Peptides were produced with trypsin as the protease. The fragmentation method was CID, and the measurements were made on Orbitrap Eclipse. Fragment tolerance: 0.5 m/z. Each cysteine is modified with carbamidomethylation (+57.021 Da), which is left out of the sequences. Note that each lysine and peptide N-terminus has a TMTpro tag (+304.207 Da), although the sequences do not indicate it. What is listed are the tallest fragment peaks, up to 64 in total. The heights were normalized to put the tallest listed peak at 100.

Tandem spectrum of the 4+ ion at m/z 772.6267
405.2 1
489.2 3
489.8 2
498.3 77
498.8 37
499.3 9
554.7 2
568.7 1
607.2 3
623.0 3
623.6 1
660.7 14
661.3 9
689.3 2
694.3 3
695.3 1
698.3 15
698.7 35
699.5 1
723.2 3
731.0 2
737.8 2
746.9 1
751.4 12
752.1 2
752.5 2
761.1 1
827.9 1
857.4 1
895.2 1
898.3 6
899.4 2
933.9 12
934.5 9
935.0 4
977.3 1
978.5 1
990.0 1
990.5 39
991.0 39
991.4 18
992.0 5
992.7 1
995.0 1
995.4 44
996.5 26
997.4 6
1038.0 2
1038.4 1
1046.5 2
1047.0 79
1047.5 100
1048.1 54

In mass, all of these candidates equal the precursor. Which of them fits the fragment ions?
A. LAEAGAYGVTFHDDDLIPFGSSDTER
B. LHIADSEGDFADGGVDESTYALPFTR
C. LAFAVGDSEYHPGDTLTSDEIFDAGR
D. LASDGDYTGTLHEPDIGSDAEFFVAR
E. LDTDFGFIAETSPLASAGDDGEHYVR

A, namely LAEAGAYGVTFHDDDLIPFGSSDTER. Looking at matched b and y ions, we get 17 for A, 4 for B, 3 for C, 2 for D and 4 for E.

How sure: firm
Peak labels: b(2) = 489.2, y(9)^2+ = 498.3, y(5) = 607.2, a(4) = 661.3, y(6) = 694.3, y(6) 13C = 695.3, y(7) = 751.4, y(8) = 898.3, y(8) 13C = 899.4, b(15)^2+ = 933.9, b(16)^2+ = 990.5, y(9) = 995.4, y(9) 13C = 996.5, b(17)^2+ = 1047.5